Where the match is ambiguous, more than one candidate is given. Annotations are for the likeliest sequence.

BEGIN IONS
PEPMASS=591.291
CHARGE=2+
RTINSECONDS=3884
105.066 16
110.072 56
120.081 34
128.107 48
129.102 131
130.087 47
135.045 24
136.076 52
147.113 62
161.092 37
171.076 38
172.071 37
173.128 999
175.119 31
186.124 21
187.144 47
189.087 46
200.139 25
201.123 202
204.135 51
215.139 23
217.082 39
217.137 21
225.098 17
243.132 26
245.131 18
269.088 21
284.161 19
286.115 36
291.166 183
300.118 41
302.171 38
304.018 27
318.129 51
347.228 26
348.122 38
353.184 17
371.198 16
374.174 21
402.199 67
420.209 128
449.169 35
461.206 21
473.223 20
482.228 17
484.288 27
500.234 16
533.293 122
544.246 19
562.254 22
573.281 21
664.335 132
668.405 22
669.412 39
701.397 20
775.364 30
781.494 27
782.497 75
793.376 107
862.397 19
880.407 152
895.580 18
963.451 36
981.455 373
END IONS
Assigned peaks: 147.113 = y1 +K; 204.135 = y2 +G; 291.166 = y3 +S; 420.209 = y4 +E; 533.293 = y5 +L; 664.335 = y6 +M; 793.376 = y7 +E; 880.407 = y8 +S; 981.455 = y9 +T; 201.123 = b2 +SI; 302.171 = b3 +T; 129.102 = y1-18; 130.087 = y1-17; 186.124 = y2-18; 402.199 = y4-18; 775.364 = y7-18; 862.397 = y8-18; 963.451 = y9-18; 482.228 = y9-18^2; 284.161 = b3-18; 500.234 = b5-18; 173.128 = a2; 161.092 = internal-TS-28; 171.076 = internal-TS-18; 187.144 = internal-IT-28; 189.087 = internal-TS; 215.139 = internal-IT; 217.082 = internal-SE; 217.137 = internal-ML-28; 243.132 = internal-LE; 245.131 = internal-ML; 300.118 = internal-TSE-18; 318.129 = internal-TSE; 348.122 = internal-SEM; 374.174 = internal-EML; 449.169 = internal-TSEM; 461.206 = internal-SEML
ID: SITSEMLESGK
Assignment confidence: 0.99
Alternatives: none in contention
Formula: C48H84N12O20S
Calculated mass: 1180.5646 Da
Matched intensity: 81%
Bond coverage: 9 of 10
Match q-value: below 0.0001
Observed mass: 1180.567 Da
Likely also present: GNNLLALHSLK, 2+, precursor 590.35. Ions: 172.071 = b2; 286.115 = b3; 347.228 = y3; 484.288 = y4; 668.405 = y6; 781.494 = y7

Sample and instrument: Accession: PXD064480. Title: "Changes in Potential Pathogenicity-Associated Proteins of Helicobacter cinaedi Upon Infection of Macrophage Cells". Sample: Helicobacter cinaedi CCUG 18818 = ATCC BAA-847. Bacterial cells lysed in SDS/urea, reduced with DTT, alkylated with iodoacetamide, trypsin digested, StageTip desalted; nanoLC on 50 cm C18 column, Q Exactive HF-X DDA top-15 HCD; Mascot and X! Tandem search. Sample details: strain: ATCC BAA-847. The digesting enzyme was trypsin.